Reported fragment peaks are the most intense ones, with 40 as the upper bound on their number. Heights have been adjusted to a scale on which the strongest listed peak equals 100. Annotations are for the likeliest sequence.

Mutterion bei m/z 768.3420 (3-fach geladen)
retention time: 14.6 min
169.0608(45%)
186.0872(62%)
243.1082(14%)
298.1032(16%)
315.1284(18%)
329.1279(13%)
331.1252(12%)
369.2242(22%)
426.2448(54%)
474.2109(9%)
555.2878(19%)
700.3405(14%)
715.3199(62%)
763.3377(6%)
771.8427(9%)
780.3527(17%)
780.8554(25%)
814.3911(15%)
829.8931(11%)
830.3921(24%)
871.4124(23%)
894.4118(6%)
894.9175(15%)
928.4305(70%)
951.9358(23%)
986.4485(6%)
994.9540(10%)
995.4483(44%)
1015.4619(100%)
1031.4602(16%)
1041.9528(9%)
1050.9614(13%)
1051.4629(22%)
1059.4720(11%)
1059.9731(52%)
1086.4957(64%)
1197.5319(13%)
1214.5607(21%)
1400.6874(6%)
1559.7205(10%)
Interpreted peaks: 169.06: b2-NH3, 186.09: b2, 298.10: b3-NH3, 315.13: b3, 331.13: int(ESN), 369.22: y3, 426.24: y4, 474.21: int(C[Carbamidomethyl]K[Carbamidomethyl]Q), 555.29: y5, 700.34: y13++, 715.32: y6, 771.84: y14-NH3++, 780.35: y14++, 780.86: y14++ isotope, 814.39: y7, 829.89: y15++, 871.41: y8, 894.41: y16++, 928.43: y9, 986.45: y18-NH3++, 994.95: y18++, 1015.46: y10, 1050.96: y19-NH3++, 1051.46: y19-NH3++ isotope, 1059.47: y19++, 1086.50: y11, 1197.53: y12-NH3, 1214.56: y12, 1559.72: y14
Leading candidate: GQESNEVC[Carbamidomethyl]K[Carbamidomethyl]QASGGVC[Carbamidomethyl]EGPPR
Posterior probability: 90%
Modifications: carbamidomethylation on C8, carbamidomethylation on K9 and carbamidomethylation on C16 | Chemical formula: C90H147N31O36S2 | Precursor error: -1.1 ppm | Matched intensity: 78% | Cleavages seen: 16 of 20 | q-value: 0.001 | From protein: ADAMTS-like protein 2 (Adamtsl2, Q7TSK7) | Neutral mass: 2302.004 Da | Order not shown by the fragments: G1-Q2, S4-N5, P19-R21

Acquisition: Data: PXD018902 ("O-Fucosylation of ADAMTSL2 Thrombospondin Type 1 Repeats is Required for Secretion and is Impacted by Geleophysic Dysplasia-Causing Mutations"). Taxonomy: Mus musculus. Conditions of this sample: strain: HEK293T (expression host); material: purified recombinant ADAMTSL2-Myc-6xHis protein. Proteins were subjected to digestion with trypsin. Setup: Q Exactive, HCD.